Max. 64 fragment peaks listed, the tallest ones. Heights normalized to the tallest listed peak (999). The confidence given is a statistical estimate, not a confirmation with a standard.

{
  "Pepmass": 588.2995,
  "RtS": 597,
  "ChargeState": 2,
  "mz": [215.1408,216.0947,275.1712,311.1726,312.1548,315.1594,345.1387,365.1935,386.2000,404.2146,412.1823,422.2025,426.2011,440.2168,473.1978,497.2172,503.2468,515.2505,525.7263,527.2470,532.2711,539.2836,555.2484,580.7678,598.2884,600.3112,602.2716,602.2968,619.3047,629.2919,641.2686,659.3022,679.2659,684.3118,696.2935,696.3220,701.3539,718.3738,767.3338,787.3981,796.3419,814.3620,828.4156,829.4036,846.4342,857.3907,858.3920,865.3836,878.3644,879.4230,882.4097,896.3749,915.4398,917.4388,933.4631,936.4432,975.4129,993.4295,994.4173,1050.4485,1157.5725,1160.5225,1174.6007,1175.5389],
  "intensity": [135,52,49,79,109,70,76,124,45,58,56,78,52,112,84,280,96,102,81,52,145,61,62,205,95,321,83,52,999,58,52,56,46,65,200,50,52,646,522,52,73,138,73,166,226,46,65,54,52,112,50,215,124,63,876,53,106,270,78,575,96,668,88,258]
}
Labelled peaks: 275.17 is y2 | 404.21 is y3 | 532.27 is y4 | 619.30 is y5 | 718.37 is y6 | 846.43 is y7 | 933.46 is y8 | 386.20 is y3-H2O | 515.25 is y4-NH3 | 828.42 is y7-H2O | 829.40 is y7-NH3 | 312.15 is b3-H2O | 440.22 is b4-H2O | 539.28 is b5-H2O | 215.14 is a2 | 345.14 is internal SQE | 473.20 is internal SQEQ
Interpretation: ELSQVSQEQK [0.99]
PTMs: none
Monoisotopic mass: 1174.5830 Da
Share of listed intensity explained: 39%
Cleavages seen: 7 of 9
From protein: Cingulin-like protein 1 (Cgnl1, Q6AW69)
Taxon: Mus musculus
Measured neutral mass: 1174.584 Da
Residues whose order the peaks leave open: E1-L2, Q9-K10

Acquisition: Derived from Mus musculus. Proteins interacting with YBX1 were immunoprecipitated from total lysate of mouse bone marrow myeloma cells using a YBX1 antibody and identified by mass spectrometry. Recorded for this sample: material: bone marrow myeloma cells; treatment: immunoprecipitation with anti-YBX1 antibody; extract: YBX1 immunoprecipitate, in-gel trypsin digest. The protease here was trypsin. Acquisition: CID on Q Exactive HF.